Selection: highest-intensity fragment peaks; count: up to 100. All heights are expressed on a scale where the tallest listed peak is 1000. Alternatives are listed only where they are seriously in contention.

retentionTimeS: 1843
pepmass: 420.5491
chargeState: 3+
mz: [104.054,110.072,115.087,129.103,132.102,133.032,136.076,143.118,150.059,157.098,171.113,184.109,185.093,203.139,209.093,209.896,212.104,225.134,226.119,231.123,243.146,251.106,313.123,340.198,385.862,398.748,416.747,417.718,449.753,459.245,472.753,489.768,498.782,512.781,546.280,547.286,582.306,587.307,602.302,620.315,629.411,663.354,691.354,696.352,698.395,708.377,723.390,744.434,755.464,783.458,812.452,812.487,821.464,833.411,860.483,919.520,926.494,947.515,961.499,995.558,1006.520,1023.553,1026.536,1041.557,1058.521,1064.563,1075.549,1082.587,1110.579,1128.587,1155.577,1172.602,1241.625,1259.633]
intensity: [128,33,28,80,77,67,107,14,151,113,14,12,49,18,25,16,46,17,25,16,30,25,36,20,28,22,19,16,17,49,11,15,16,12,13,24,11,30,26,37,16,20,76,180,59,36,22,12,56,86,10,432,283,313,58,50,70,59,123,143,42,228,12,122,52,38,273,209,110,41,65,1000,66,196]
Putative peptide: SPNKHNRLYM
How sure: 99%
Modified residues: none
Calculated monoisotopic mass: 1258.6241 Da
Precursor error: +1.1 ppm
Matched intensity: 56%
Backbone bonds with an ion: 9 of 9
From protein: Elongation factor 2 (EEF2, P13639)
Location: 595-604
Measured neutral mass: 1258.625 Da
Order not fixed by the main ion series: none
Peak annotations: 1172.602 [y9]; 833.411 [y6]; 1075.549 [y8]; 1082.587 [a9]; 1259.633 [precursor]; 696.352 [y5]; 150.059 [y1]; 104.054 [Imm-M]; 961.499 [y7]; 157.098 [a2]; 1110.579 [b9]; 136.076 [Imm-Y]; 1155.577 [y9-NH3]; 947.515 [b8]; 1058.521 [y8-NH3]; 919.520 [a8]; 185.093 [b2]; 212.104 [internal-PN]; 313.123 [y2]; 110.072 [Imm-H]; 243.146 [internal-NK]; 547.286 [b9-NH3^2+]; 340.198 [internal-PNK]; 417.718 [b7^2+]; 546.280 [b5-H2O]; 184.109 [internal-PN-CO]; 582.306 [y4]

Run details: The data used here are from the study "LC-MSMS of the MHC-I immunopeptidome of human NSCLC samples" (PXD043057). Organism: Homo sapiens. Sample conditions: material: lung tumor tissue; clinical group: non-small cell lung carcinoma; extract: MHC class I immunoprecipitation (W6/32), eluted peptides. Prep note: protease digestion skipped. Acquired on orbitrap.